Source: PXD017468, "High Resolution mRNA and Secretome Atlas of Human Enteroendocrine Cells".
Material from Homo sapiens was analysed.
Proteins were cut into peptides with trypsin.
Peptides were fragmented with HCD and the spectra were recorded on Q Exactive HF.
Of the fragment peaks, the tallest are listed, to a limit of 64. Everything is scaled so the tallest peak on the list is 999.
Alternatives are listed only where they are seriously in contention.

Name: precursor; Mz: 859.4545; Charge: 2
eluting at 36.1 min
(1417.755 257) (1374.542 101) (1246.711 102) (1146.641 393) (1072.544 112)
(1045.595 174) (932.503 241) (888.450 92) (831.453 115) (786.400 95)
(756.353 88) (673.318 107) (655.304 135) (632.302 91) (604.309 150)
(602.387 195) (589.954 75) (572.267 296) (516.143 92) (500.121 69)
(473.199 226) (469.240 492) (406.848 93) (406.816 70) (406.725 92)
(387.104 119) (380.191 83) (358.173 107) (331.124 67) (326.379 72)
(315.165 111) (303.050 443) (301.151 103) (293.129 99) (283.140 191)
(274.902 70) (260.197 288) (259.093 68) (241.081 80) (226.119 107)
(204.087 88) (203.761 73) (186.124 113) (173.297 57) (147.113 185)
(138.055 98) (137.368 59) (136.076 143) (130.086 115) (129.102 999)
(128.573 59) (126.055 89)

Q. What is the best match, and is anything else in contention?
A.
* DGKGDVTITNDGATILK	99%

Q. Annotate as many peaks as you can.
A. [(129.10, "y1-H2O+"), (1146.64, "y11+"), (572.27, "b6+"), (260.20, "y2+"), (1417.76, "y14+"), (932.50, "y9+"), (473.20, "b5+"), (602.39, "y6+"), (283.14, "b3-H2O+"), (147.11, "y1+"), (1045.60, "y10+"), (655.30, "b7-H2O+"), (831.45, "y8+"), (130.09, "y1-NH3+"), (186.12, "internal GK"), (358.17, "b4+"), (673.32, "b7+"), (301.15, "b3+"), (786.40, "b8+"), (331.12, "internal TND")]

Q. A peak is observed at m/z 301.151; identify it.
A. m/z 301.151 is assigned as b3+, that is, the first 3 residues (DGK), charge 1+.